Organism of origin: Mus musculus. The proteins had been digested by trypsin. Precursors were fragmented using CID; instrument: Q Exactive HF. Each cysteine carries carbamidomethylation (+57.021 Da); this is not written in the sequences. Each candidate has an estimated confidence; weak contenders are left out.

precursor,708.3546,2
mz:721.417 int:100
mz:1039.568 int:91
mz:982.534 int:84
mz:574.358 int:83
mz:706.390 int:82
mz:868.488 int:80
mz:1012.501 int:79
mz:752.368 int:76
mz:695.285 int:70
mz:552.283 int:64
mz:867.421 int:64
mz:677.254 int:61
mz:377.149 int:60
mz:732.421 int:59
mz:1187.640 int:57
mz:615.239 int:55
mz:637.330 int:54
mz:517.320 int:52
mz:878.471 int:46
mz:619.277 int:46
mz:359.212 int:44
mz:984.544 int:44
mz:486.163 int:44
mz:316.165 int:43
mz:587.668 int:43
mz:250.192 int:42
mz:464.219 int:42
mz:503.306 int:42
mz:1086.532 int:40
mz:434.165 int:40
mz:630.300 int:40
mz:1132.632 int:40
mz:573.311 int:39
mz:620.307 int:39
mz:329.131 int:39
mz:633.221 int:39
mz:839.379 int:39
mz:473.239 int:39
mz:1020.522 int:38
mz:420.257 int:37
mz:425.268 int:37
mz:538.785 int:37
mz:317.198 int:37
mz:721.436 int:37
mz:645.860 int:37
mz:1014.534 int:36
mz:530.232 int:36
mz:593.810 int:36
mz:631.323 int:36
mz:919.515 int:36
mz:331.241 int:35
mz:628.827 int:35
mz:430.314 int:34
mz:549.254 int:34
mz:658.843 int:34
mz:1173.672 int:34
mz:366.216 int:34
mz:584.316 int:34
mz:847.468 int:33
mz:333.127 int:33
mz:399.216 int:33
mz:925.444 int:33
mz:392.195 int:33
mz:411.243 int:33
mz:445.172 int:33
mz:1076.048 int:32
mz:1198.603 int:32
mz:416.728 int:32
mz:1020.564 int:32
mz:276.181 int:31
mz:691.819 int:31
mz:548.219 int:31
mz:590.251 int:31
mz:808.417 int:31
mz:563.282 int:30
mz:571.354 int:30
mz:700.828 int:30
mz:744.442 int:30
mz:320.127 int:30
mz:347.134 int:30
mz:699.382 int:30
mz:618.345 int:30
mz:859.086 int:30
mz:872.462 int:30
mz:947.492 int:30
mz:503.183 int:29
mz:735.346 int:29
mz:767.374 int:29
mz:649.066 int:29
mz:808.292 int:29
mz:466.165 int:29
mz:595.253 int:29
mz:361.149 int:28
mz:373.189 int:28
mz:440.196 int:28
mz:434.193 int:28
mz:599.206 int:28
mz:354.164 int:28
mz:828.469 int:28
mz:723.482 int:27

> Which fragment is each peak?
721.417 y7, 1039.568 y10, 982.534 y9, 574.358 y6, 868.488 y8, 695.285 b6, 377.149 b3, 434.165 b4, 593.810 y11^2, 548.219 b5

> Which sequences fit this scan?
NDFGNFFGSVIAK, probability 99%